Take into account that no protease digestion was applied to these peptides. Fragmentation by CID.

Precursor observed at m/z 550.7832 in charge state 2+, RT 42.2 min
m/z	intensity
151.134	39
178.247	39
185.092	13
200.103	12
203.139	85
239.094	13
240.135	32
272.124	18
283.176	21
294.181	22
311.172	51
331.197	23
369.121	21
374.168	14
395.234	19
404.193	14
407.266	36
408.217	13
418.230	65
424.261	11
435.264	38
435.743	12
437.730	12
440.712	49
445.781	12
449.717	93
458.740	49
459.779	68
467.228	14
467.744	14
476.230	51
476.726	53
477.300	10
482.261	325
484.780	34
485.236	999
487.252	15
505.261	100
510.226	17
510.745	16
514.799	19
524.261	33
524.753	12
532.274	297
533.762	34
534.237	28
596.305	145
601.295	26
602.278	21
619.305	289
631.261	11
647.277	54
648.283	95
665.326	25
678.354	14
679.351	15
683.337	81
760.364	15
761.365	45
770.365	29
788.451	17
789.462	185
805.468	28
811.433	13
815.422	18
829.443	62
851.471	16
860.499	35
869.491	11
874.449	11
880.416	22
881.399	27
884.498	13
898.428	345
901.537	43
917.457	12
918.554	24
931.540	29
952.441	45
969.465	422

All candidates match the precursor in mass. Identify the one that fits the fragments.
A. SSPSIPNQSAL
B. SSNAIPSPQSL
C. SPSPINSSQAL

Option: C; peptide: SPSPINSSQAL.

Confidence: 0.99
Marked peaks: y2 +AL 203.139, y3 +Q 331.197, y4 +S 418.230, y5 +S 505.261, y6 +N 619.305, y8 +PI 829.443, b2 +SP 185.092, b3 +S 272.124, b5 +PI 482.261, b6 +N 596.305, b7 +S 683.337, b8 +S 770.365, b9 +Q 898.428, b10 +A 969.465, y5-H2O 487.252, y6-H2O 601.295, y6-NH3 602.278, y8-H2O 811.433, b7-H2O 665.326, b9-H2O 880.416, b9-NH3 881.399, b10-NH3 952.441, internal QA 200.103, internal SSQA 374.168